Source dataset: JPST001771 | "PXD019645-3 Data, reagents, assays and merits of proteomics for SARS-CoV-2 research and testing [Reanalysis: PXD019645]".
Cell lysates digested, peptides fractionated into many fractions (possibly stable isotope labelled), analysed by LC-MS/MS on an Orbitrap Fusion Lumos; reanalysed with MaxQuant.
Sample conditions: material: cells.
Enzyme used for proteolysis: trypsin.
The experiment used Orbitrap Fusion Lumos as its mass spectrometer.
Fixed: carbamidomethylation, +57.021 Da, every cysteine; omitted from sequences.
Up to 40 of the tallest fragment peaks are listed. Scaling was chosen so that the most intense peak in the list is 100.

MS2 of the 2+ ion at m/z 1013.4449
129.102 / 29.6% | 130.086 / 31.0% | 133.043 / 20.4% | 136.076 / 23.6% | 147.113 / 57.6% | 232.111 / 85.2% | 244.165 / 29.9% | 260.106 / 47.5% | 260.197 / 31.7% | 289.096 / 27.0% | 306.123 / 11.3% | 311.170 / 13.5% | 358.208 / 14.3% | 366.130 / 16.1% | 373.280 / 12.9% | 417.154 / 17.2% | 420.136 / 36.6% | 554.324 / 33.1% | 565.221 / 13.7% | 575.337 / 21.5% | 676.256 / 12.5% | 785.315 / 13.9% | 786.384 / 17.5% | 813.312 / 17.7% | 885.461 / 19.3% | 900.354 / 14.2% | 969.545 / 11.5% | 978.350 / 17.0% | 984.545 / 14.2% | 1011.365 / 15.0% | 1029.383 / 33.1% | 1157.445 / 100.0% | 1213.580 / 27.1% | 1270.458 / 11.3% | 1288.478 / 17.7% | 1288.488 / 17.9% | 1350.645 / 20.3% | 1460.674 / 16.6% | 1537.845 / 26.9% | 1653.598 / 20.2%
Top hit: CVCQQHSEQMYSDLIK
Confidence: 99%
Other candidates: nothing close
Modifications: only the fixed ones | Calculated monoisotopic mass: 2024.8754 Da | Precursor error: -0.1 ppm | Bonds covered: 12 of 15
Ions assigned:
m/z 1157.445: b9
m/z 232.111: a2
m/z 147.113: y1
m/z 260.106: b2
m/z 420.136: b3
m/z 1029.383: b8
m/z 260.197: y2
m/z 130.086: y1-NH3
m/z 129.102: y1-H2O
m/z 1213.580: y10
m/z 289.096: internal-CQ
m/z 136.076: imm(Y)
m/z 575.337: y5
m/z 133.043: a1
m/z 1350.645: y11
m/z 1653.598: b13
m/z 1288.488: b10
m/z 813.312: b6
m/z 417.154: internal-CQQ
m/z 1460.674: y12-H2O
m/z 366.130: internal-YSD
m/z 1011.365: b8-H2O
m/z 900.354: b7
m/z 785.315: a6
m/z 373.280: y3
m/z 676.256: b5
m/z 1270.458: b10-H2O